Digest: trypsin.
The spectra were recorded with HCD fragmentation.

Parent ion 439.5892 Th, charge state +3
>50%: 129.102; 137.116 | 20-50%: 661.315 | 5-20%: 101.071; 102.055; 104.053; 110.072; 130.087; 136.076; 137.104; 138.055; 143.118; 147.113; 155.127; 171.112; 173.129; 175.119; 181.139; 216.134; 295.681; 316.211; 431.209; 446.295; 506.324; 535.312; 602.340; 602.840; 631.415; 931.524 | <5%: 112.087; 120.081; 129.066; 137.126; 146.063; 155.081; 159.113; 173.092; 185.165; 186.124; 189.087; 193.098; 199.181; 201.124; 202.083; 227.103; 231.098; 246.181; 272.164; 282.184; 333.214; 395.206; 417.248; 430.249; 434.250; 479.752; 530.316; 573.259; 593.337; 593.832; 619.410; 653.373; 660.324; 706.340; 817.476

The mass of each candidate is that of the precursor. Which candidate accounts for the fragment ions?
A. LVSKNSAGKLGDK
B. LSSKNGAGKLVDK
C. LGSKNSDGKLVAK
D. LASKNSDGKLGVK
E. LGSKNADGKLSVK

Candidate E: LGSKNADGKLSVK. Matched fragment ions of the b and y series: 2 for A, 3 for B, 7 for C, 4 for D and 11 for E.

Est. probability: 99%
Fragment matches: y1-H2O (129.102), y1-NH3 (130.087), a2 (143.118), y1 (147.113), b2 (171.112), y2 (246.181), y6++ (316.211), y3 (333.214), y4 (446.295), y10++ (530.316), y12-H2O++ (593.337), y12-NH3++ (593.832), y12++ (602.340), y6 (631.415), y8 (817.476), y9 (931.524)